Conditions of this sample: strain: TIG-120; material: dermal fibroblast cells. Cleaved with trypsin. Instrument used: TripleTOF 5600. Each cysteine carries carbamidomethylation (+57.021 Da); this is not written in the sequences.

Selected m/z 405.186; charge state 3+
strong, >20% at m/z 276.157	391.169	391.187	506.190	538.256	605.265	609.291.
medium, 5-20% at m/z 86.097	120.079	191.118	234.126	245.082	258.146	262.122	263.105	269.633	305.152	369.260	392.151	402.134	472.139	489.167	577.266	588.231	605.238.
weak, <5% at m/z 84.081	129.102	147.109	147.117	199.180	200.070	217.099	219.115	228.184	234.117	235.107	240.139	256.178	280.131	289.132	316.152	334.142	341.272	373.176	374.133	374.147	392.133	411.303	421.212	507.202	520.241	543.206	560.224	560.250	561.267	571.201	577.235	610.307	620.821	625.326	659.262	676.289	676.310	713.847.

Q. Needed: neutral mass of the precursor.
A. 1212.536 Da, i.e. (m/z − 1.00728) × 3.

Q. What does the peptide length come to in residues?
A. 10 residues in total.

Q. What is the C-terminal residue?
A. Lysine, symbol K.

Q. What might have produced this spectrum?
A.
* NFEDVAFDEK (confidence 99%)

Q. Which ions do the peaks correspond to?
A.
147.11 y(1)
276.16 y(2)
391.19 y(3)
538.26 y(4)
269.63 y(4)(2+)
609.29 y(5)
305.15 y(5)(2+)
262.12 b(2)
391.17 b(3)
506.19 b(4)
605.27 b(5)
676.29 b(6)
129.10 y(1)-18
258.15 y(2)-18
373.18 y(3)-18
520.24 y(4)-18
374.13 b(3)-17
489.17 b(4)-17
588.23 b(5)-17
659.26 b(6)-17
234.13 a(2)
577.27 a(5)
191.12 int(AF-28)
219.12 int(AF)
235.11 int(FD-28)
245.08 int(ED)
263.11 int(FD)
334.14 int(AFD)
392.15 int(FED)
84.08 immonium K-17
120.08 immonium F
507.20 b(4)+i

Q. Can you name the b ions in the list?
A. b2, b3, b4, b5 and b6.

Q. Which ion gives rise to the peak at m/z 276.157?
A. At m/z 276.157 the ion is y(2), which denotes the last 2 residues (EK), charge 1+.

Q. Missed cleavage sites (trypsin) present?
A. Count: 0.

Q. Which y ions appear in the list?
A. y1, y2, y3, y4 and y5.